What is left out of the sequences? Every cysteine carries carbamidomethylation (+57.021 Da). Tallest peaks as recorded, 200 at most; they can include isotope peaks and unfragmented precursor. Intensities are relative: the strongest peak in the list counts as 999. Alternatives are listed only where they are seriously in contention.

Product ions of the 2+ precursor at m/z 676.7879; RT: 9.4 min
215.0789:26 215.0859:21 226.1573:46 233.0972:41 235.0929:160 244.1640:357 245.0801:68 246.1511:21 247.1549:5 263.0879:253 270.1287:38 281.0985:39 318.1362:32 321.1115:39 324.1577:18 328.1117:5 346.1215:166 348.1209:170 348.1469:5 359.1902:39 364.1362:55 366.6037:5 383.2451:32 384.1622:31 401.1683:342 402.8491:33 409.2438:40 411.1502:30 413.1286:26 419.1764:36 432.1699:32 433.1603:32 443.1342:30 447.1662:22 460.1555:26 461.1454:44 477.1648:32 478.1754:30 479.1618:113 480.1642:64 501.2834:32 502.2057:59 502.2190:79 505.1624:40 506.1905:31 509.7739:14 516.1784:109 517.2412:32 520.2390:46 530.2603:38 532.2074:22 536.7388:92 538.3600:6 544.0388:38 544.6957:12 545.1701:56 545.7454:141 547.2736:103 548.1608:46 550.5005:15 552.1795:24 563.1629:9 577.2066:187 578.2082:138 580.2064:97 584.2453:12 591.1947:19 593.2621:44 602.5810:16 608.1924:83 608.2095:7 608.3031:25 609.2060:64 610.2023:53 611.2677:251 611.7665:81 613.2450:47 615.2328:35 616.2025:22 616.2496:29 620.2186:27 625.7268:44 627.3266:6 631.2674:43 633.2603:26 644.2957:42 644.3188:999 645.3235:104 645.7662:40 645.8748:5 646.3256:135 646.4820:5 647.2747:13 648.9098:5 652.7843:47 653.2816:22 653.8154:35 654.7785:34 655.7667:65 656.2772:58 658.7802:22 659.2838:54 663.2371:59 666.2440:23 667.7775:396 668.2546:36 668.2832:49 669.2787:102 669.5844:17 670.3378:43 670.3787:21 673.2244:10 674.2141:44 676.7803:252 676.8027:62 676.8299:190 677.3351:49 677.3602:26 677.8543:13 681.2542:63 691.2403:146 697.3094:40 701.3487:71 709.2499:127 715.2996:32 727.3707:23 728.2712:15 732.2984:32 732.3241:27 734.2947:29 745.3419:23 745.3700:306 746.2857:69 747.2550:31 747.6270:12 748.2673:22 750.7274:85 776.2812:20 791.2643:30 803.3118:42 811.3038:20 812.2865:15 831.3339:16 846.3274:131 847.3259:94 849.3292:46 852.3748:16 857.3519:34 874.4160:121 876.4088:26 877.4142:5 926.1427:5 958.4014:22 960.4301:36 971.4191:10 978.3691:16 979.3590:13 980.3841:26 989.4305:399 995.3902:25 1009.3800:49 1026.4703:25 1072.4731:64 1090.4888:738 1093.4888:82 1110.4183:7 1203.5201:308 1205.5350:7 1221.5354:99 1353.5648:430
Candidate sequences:
1) MMTDETPSTDPK (near certain, 99%)
Intensity explained: 54% | Bond coverage: 9 of 11 | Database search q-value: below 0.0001 | Protein: Uncharacterized protein (Amuc_1704, B2UMG6) | Protein's organism: Akkermansia muciniphila | Neutral mass: 1351.561 Da | Order taken from the database: S8-T9, P11-K12
Labelled peaks: y6 644.3188; y10 1090.4888; y9 989.4305; precursor-H2O(2+) 667.7775; y2 244.1640; PSTD internal 401.1683; y11-H2O 1203.5201; y7 745.3700; b2 263.0879; y11(2+) 611.2677; MTD internal 348.1209; b3-H2O 346.1215; a2 235.0929; b6-H2O 691.2403; y10(2+) 545.7454; b6 709.2499; y8 874.4160; b4 479.1618; y6 isotope 645.3235; y5 547.2736; y11 1221.5354; a5 580.2064; y10-H2O(2+) 536.7388; y11(2+) isotope 611.7665; b2-H2O 245.0801; y10-H2O 1072.4731; b4 isotope 480.1642; a6 681.2542; b3 364.1362; precursor-H2O(2+) isotope 668.2832; b4-H2O 461.1454; MT internal 233.0972; y3 359.1902; MTDE internal 477.1648; y7-H2O 727.3707; MT-H2O internal 215.0859; y9-H2O 971.4191; b5 608.2095

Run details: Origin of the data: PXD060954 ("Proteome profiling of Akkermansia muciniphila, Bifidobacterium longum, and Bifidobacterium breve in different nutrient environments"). The sample material stems from Akkermansia muciniphila ATCC BAA-835. Experimental condition: strain: ATCC BAA-835; treatment: monoculture; medium: BHI base medium; material: cell pellet; time: 24 h. Proteins were proteolysed with trypsin. For these measurements the instrument was timsTOF Pro.